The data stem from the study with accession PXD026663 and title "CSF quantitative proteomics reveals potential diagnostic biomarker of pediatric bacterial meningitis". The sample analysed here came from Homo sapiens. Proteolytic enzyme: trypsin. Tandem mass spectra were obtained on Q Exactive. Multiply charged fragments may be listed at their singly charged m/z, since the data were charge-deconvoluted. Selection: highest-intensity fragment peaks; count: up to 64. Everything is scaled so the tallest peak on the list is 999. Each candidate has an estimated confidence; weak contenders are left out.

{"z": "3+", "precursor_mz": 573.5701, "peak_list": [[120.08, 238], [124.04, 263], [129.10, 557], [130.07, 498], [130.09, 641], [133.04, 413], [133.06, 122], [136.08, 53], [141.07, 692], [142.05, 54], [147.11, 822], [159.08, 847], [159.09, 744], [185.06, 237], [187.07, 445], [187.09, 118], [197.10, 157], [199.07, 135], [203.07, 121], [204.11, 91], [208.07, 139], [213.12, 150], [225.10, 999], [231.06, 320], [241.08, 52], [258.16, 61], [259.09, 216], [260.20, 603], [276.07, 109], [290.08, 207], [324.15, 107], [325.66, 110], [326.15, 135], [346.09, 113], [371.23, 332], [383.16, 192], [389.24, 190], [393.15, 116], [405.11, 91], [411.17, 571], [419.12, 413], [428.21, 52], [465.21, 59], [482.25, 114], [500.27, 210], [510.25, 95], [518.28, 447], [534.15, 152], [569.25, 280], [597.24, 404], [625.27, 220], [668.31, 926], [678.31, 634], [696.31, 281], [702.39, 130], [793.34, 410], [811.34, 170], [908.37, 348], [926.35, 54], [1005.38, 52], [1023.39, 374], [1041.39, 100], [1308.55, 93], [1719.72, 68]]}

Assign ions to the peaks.
y(1) 147.11; y(2) 260.20; y(3) 389.24; y(4) 518.28; y(5) 678.31; y(6) 793.34; y(7) 908.37; y(8) 1023.39; y(10) 1308.55; b(2) 187.07; b(5) 597.24; b(6) 696.31; b(7) 811.34; b(8) 926.35; b(9) 1041.39; y(1)-H2O 129.10; y(1)-NH3 130.09; y(3)-H2O 371.23; y(4)-H2O 500.27; y(8)-H2O 1005.38; b(4)-H2O 393.15; a(2) 159.08; a(5) 569.25; a(6) 668.31; internal-SH-CO 197.10; internal-DD-CO 203.07; internal-SH 225.10; internal-DD 231.06; internal-EE-H2O 241.08; internal-EE 259.09; internal-DC[Carbamidomethyl] 276.07; internal-C[Carbamidomethyl]E 290.08; internal-HW 324.15; internal-DDD 346.09; internal-DC[Carbamidomethyl]E 405.11; internal-C[Carbamidomethyl]EE 419.12; internal-SHWV 510.25; internal-DC[Carbamidomethyl]EE 534.15; immonium C(cam) 133.04; immonium W 159.09

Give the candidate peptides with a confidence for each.
- GESHWVDDDC[Carbamidomethyl]EEIK, 99%

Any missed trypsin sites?
Count: 0.

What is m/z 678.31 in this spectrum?
The peak at m/z 678.31 comes from y(5), that is, the last 5 residues (CEEIK), charge 1+.

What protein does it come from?
Autotaxin (ENPP2, Q13822), residues 140 to 153.